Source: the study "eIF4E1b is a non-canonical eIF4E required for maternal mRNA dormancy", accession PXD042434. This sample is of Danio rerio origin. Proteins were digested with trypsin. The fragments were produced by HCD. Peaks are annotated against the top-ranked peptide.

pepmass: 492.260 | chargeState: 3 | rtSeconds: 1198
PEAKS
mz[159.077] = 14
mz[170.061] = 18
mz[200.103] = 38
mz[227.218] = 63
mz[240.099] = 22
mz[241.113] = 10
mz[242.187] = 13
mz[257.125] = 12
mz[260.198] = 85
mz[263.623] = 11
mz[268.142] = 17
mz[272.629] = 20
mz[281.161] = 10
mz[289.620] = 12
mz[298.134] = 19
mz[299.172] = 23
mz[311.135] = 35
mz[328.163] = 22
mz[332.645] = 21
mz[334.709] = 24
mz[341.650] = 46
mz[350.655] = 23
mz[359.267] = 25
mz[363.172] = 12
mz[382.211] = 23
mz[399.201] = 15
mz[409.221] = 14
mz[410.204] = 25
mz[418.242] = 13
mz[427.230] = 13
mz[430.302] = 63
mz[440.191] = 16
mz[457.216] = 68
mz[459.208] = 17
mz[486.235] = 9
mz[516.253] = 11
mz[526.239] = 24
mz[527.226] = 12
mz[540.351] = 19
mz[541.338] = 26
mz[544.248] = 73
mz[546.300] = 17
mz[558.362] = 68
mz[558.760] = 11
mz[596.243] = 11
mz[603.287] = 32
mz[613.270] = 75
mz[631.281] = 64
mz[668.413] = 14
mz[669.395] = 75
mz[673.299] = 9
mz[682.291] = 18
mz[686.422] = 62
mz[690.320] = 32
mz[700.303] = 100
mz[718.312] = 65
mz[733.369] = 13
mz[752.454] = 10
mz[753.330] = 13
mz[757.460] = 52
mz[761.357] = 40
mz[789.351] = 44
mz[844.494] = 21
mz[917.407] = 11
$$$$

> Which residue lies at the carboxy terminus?
Lysine (K).

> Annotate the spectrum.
{"260.198": "y2 +LK", "359.267": "y3 +V", "430.302": "y4 +A", "558.362": "y5 +Q", "686.422": "y6 +Q", "757.460": "y7 +A", "844.494": "y8 +S", "457.216": "b4", "544.248": "b5 +S", "272.629": "b5^2", "631.281": "b6 +S", "718.312": "b7 +S", "789.351": "b8 +A", "917.407": "b9 +Q", "459.208": "b9^2", "558.760": "b11^2 +QA", "242.187": "y2-H2O", "541.338": "y5-NH3", "669.395": "y6-NH3", "268.142": "b2-NH3", "440.191": "b4-NH3", "526.239": "b5-H2O", "527.226": "b5-NH3", "263.623": "b5-H2O^2", "613.270": "b6-H2O", "700.303": "b7-H2O", "350.655": "b7-H2O^2", "516.253": "a5", "603.287": "a6", "690.320": "a7", "761.357": "a8", "159.077": "int. SA", "200.103": "int. AQ", "257.125": "int. QQ", "299.172": "int. QAV", "328.163": "int. AQQ", "399.201": "int. AQQA", "427.230": "int. QQAV"}

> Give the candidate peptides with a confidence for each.
QRGDSSSAQQAVLK
Reliability: firm

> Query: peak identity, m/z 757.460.
At m/z 757.460 the ion is y7, which denotes the last 7 residues (AQQAVLK), charge 1+.

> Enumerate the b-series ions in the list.
b4, b5, b6, b7, b8, b9 and b11.

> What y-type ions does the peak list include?
y2, y3, y4, y5, y6, y7 and y8.